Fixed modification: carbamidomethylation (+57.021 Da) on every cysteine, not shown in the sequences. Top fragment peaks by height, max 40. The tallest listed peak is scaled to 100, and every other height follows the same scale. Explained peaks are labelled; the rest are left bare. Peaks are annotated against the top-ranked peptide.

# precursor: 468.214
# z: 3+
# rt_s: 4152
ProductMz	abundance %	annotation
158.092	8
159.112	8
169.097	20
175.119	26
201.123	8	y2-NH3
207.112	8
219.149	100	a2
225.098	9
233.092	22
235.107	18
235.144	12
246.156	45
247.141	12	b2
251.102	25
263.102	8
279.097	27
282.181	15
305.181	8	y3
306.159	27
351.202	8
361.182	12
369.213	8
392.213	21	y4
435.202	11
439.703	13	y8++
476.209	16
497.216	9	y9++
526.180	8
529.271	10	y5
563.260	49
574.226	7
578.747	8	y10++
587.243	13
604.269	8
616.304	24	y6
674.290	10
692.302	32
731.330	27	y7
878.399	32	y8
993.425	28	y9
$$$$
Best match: FVYDFDSHSSAK [0.99]
Elemental formula: C64H87N15O21 | Intensity explained: 40% | Cleavages seen: 8 of 11 | Neutral mass: 1401.620 Da

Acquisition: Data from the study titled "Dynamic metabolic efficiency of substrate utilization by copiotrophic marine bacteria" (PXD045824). The study's record names Alteromonas macleodii and Ruegeria pomeroyi DSS-3. Experimental condition: strain: DSS-3; material: cells; medium: acetate. enzyme=trypsin. These spectra were measured on Orbitrap Fusion.